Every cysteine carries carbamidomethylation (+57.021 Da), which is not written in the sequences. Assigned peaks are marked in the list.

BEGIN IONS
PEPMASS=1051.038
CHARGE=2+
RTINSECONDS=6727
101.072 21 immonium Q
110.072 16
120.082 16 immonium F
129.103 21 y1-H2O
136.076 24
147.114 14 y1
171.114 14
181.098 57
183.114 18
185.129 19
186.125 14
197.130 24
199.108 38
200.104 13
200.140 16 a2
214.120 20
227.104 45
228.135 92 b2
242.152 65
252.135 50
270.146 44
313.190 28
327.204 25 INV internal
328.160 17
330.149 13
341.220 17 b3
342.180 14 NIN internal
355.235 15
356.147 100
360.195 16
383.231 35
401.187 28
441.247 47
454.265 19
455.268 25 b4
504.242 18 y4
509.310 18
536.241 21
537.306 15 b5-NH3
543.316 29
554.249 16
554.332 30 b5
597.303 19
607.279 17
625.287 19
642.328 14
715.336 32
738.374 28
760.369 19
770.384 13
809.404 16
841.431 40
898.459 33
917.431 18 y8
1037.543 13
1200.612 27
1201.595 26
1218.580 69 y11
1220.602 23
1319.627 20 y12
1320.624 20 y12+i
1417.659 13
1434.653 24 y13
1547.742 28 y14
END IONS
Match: LNINVIDTPGFGDQINNEK
Certainty: 99%
Modifications: none
Molecular formula: C91H145N25O32
Calculated monoisotopic mass: 2100.0487 Da
Share of listed intensity explained: 29%
Cleavages seen: 10 of 18
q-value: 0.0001
Protein: Cell division control protein 10 (CDC10, P39827)
Protein positions: 95-113
Organism: Candida albicans
Neutral mass: 2100.061 Da
Order not shown by the fragments: L1-N2, P9-F11, G12-I15, N16-E18
Probably mixed in: LQAQPTMAPVYPEEPTALAA/2 at m/z 1049.54, with b2 at 242.152 | b3 at 313.190 | b4 at 441.247 | y6 at 543.316 | b7 at 770.384 | b8 at 841.431 | y9 at 898.459 | b10 at 1037.543 | b11 at 1200.612

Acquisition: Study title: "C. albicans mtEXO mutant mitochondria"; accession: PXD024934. The sample analysed here came from Candida albicans. The sample: material: isolated mitochondria; extract: FASP trypsin digest. The proteins were cleaved with trypsin. Setup: LTQ Orbitrap Elite, HCD.